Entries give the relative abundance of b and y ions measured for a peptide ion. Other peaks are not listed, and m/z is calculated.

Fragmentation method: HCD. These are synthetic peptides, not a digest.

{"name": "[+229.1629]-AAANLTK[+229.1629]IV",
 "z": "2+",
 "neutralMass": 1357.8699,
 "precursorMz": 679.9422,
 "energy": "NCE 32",
 "peaks": [[231.170, 40, "y(2)"], [301.207, 400, "b(1)"], [372.244, 320, "b(2)"], [443.282, 240, "b(3)"], [529.842, 10, "y(8)²⁺"], [557.324, 200, "b(4)"], [564.861, 910, "b(7)²⁺"], [588.428, 150, "y(3)"], [621.403, 1000, "b(8)²⁺"], [670.409, 220, "b(5)"], [689.476, 230, "y(4)"], [771.456, 110, "b(6)"], [802.560, 100, "y(5)"], [916.603, 120, "y(6)"], [987.640, 120, "y(7)"], [1058.677, 170, "y(8)"]]}

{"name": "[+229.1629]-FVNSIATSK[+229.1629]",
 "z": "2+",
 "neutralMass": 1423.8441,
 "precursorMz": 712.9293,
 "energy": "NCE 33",
 "peaks": [[376.276, 333, "y(1)"], [377.239, 1000, "b(1)"], [463.308, 500, "y(2)"], [476.307, 667, "b(2)"], [564.355, 500, "y(3)"], [590.350, 333, "b(3)"], [635.393, 1000, "y(4)"], [677.382, 667, "b(4)"], [748.477, 333, "y(5)"], [790.466, 500, "b(5)"], [835.509, 333, "y(6)"], [861.503, 333, "b(6)"], [949.552, 667, "y(7)"], [962.551, 167, "b(7)"], [1048.620, 500, "y(8)"]]}

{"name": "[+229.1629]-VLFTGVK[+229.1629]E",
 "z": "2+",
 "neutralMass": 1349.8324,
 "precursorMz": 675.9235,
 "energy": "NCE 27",
 "peaks": [[329.239, 1000, "b(1)"], [442.323, 560, "b(2)"], [505.318, 190, "y(2)"], [589.391, 320, "b(3)"], [602.397, 530, "b(7)²⁺"], [604.387, 70, "y(3)"], [661.408, 300, "y(4)"], [690.439, 180, "b(4)"], [747.460, 80, "b(5)"], [762.456, 340, "y(5)"], [846.529, 100, "b(6)"], [909.524, 440, "y(6)"], [1022.608, 600, "y(7)"]]}

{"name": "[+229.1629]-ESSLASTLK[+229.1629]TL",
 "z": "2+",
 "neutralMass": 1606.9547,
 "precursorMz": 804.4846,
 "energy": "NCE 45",
 "peaks": [[132.102, 10, "y(1)"], [233.150, 10, "y(2)"], [359.213, 850, "b(1)"], [446.245, 560, "b(2)"], [533.277, 1000, "b(3)"], [590.407, 300, "y(3)"], [646.361, 650, "b(4)"], [688.414, 50, "b(9)²⁺"], [703.492, 120, "y(4)"], [717.398, 550, "b(5)"], [804.430, 300, "b(6)"], [891.571, 80, "y(6)"], [905.478, 150, "b(7)"], [962.608, 50, "y(7)"], [1018.562, 70, "b(8)"], [1249.756, 10, "y(10)"]]}

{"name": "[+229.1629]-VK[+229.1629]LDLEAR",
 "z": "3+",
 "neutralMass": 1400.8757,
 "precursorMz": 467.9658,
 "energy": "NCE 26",
 "peaks": [[175.119, 90, "y(1)"], [246.156, 540, "y(2)"], [329.239, 10, "b(1)"], [343.752, 20, "b(2)²⁺"], [400.294, 20, "b(3)²⁺"], [457.807, 420, "b(4)²⁺"], [488.283, 160, "y(4)"], [514.349, 70, "b(5)²⁺"], [537.329, 30, "y(7)²⁺"], [578.871, 1000, "b(6)²⁺"], [614.389, 160, "b(7)²⁺"]]}

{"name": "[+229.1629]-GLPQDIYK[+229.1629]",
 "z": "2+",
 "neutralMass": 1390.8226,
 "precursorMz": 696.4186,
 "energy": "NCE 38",
 "peaks": [[287.192, 760, "b(1)"], [376.276, 410, "y(1)"], [384.229, 10, "y(4)²⁺"], [400.276, 1000, "b(2)"], [496.784, 60, "y(6)²⁺"], [497.328, 10, "b(3)"], [539.339, 460, "y(2)"], [553.326, 10, "y(7)²⁺"], [625.387, 70, "b(4)"], [652.423, 490, "y(3)"], [740.414, 600, "b(5)"], [767.450, 200, "y(4)"], [853.498, 130, "b(6)"], [895.509, 60, "y(5)"], [992.561, 620, "y(6)"], [1016.561, 50, "b(7)"], [1105.646, 30, "y(7)"]]}

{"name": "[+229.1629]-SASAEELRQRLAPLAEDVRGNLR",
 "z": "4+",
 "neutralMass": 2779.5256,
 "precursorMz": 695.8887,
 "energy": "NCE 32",
 "peaks": [[175.119, 50, "y(1)"], [357.722, 1000, "y(6)²⁺"], [415.236, 50, "y(7)²⁺"], [459.267, 20, "y(4)"], [537.293, 10, "b(8)²⁺"], [620.344, 10, "y(11)²⁺"], [651.364, 10, "b(16)³⁺"], [659.720, 110, "y(17)³⁺"], [675.351, 40, "b(5)"], [679.373, 10, "b(10)²⁺"], [689.706, 30, "b(17)³⁺"], [702.735, 40, "y(18)³⁺"], [712.404, 10, "y(13)²⁺"], [804.394, 40, "b(6)"], [869.479, 20, "b(22)³⁺"], [876.502, 40, "b(14)²⁺"], [976.542, 10, "b(16)²⁺"], [1034.055, 170, "b(17)²⁺"]]}

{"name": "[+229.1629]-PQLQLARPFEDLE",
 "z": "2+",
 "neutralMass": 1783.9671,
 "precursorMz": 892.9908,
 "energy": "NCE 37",
 "peaks": [[148.060, 43, "y(1)"], [455.282, 348, "b(2)"], [518.827, 217, "b(7)²⁺"], [568.366, 217, "b(3)"], [696.424, 348, "b(4)"], [705.409, 174, "b(10)²⁺"], [749.335, 130, "y(6)"], [762.922, 1000, "b(11)²⁺"], [809.508, 217, "b(5)"], [819.464, 87, "b(12)²⁺"], [880.545, 174, "b(6)"], [976.473, 43, "y(8)"], [1089.557, 87, "y(9)"], [1217.616, 43, "y(10)"], [1330.700, 43, "y(11)"], [1458.759, 43, "y(12)"]]}

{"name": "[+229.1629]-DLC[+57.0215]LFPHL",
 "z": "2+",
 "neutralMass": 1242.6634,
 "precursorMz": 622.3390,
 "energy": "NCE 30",
 "peaks": [[269.161, 250, "y(2)"], [345.197, 60, "b(1)"], [366.214, 850, "y(3)"], [458.281, 40, "b(2)"], [513.282, 40, "y(4)"], [556.792, 460, "b(7)²⁺"], [618.312, 210, "b(3)"], [731.396, 530, "b(4)"], [878.464, 1000, "b(5)"], [899.481, 10, "y(7)"], [975.517, 20, "b(6)"]]}